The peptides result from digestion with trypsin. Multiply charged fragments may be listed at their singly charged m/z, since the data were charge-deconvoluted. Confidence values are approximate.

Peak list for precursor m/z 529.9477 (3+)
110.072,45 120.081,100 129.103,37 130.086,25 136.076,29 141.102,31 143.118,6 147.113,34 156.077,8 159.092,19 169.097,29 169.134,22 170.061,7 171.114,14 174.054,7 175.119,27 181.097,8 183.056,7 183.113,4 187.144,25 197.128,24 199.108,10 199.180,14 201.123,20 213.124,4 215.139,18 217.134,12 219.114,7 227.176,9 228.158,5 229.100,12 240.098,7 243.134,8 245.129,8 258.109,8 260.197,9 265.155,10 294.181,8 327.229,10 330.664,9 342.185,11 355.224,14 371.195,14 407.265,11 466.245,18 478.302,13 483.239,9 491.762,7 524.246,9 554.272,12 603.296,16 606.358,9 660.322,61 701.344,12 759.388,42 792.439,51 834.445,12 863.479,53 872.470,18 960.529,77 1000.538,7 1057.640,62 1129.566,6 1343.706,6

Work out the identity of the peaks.
175.12 = y1 | 466.25 = y3 | 603.30 = y4 | 660.32 = y5 | 330.66 = y5 2+ | 759.39 = y6 | 872.47 = y7 | 1000.54 = y8 | 1129.57 = y9 | 1343.71 = y11 | 245.13 = b2 | 217.13 = a2 | 371.20 = int. LEQ | 110.07 = H immonium | 120.08 = F immonium | 136.08 = Y immonium

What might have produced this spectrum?
FPTLEQLVGHYQR (99%)

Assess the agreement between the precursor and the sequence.
The mass error is +0.5 ppm, as the calculated m/z is 529.9475.